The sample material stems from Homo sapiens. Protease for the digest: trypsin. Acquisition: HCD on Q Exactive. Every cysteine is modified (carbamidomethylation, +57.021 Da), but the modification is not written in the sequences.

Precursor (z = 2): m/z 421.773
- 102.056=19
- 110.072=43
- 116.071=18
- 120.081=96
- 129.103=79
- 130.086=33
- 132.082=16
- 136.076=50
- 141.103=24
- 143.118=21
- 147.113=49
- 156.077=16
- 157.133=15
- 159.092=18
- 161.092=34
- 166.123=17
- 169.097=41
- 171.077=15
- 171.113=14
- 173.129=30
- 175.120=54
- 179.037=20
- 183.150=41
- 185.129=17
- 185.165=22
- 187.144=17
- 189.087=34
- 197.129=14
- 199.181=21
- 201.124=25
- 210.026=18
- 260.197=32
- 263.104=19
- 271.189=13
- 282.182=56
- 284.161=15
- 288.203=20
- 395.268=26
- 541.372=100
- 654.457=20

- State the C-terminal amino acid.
  It is lysine (K).

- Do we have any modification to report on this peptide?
  Modifications to report: none.

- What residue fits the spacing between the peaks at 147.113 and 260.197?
  A difference of 113.084 is observed; it matches leucine or isoleucine (L/I), residue mass 113.084.

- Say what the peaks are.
  y1-H2O: 129.103
y1-NH3: 130.086
y1: 147.113
a2: 161.092
b2-H2O: 171.077
b2: 189.087
y2: 260.197
y5 2+: 271.189
internal-IPA: 282.182
b3-H2O: 284.161
internal-IPAI: 395.268
y5: 541.372
y6: 654.457

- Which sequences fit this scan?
  TSIPAILK
Chance of being right: 0.95
Not ruled out: none

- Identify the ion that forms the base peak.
  What appears at m/z 541.372 is y5, namely the last 5 residues (PAILK), charge 1+.

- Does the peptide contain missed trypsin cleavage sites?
  No missed sites.